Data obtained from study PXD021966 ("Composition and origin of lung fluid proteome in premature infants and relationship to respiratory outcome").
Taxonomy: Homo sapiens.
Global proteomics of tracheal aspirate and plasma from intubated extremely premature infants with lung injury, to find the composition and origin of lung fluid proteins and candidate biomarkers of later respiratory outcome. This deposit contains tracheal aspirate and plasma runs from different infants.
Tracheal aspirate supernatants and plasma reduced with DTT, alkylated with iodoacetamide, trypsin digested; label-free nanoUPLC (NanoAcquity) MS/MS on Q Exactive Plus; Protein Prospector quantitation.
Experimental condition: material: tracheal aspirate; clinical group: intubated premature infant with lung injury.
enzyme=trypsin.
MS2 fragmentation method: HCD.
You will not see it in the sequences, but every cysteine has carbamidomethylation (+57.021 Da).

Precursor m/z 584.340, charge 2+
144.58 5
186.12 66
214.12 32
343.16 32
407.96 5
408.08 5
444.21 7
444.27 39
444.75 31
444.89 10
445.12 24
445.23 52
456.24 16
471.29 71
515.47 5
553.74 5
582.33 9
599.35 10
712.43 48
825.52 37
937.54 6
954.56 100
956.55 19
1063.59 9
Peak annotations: y5 (471.29), y6 +Q (599.35), y7 +I (712.43), y8 +L (825.52), y9 +E (954.56), b2 +NV (214.12), b3 +E (343.16), b4 +L (456.24), y6-NH3 (582.33), y9-NH3 (937.54), a2 (186.12)
Candidate: NVELIQPGAVK
Match probability: 0.99
Mods: none
Molecular formula: C52H90N14O16
Matched intensity: 66%
Bonds covered: 5 of 10
Observed mass: 1166.665 Da
Specificity: one end was not made by the enzyme
Order not shown by the fragments: N1-V2, P7-K11